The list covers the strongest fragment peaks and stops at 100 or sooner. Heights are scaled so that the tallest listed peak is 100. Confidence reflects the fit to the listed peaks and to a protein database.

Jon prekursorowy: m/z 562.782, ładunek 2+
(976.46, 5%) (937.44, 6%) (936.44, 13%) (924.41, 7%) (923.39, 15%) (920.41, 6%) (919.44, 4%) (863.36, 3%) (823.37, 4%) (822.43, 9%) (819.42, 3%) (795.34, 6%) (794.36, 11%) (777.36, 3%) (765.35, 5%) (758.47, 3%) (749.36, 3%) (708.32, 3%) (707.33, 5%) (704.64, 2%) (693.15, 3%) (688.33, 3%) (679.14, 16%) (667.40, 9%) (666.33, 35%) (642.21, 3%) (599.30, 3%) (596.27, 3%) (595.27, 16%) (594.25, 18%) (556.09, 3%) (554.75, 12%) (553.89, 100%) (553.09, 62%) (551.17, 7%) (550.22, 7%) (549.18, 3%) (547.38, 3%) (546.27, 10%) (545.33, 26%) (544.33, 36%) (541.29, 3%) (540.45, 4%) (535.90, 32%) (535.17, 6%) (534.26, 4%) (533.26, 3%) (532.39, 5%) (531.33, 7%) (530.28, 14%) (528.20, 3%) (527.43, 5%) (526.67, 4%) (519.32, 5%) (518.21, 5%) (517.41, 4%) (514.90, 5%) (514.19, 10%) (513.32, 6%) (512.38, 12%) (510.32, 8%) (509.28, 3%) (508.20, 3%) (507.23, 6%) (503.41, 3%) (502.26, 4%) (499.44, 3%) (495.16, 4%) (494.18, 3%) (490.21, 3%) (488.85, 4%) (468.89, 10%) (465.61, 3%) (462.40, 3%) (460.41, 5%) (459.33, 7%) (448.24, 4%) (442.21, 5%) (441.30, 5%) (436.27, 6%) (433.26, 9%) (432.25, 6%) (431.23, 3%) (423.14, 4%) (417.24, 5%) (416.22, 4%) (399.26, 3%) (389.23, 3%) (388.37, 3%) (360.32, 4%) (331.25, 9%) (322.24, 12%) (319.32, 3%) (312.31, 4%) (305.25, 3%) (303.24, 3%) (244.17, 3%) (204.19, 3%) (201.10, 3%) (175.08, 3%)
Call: STNGVAYTSPK
P(correct): 99%
Modified residues: none; Measured neutral mass: 1123.549 Da
Marked peaks: 553.89: precursor-H2O++, 666.33: y6, 595.27: y5, 530.28: b6, 936.44: y9, 794.36: b8, 468.89: y9++, 667.40: y6 isotope, 331.25: y3, 822.43: y8, 510.32: y10-H2O++, 432.25: y4, 795.34: b8 isotope, 937.44: y9 isotope, 442.21: b5-NH3, 765.35: y7, 823.37: y8 isotope, 919.44: y9-NH3, 244.17: y2, 596.27: y5 isotope, 863.36: b9-H2O, 777.36: b8-NH3

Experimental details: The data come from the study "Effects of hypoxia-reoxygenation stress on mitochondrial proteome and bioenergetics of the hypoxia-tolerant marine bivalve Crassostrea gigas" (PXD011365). Biological source: Magallana gigas. Conditions of this sample: material: gill mitochondria; extract: phosphoprotein-enriched mitochondrial proteins. enzyme=trypsin. The fragment scans are low resolution (about ±0.5 m/z).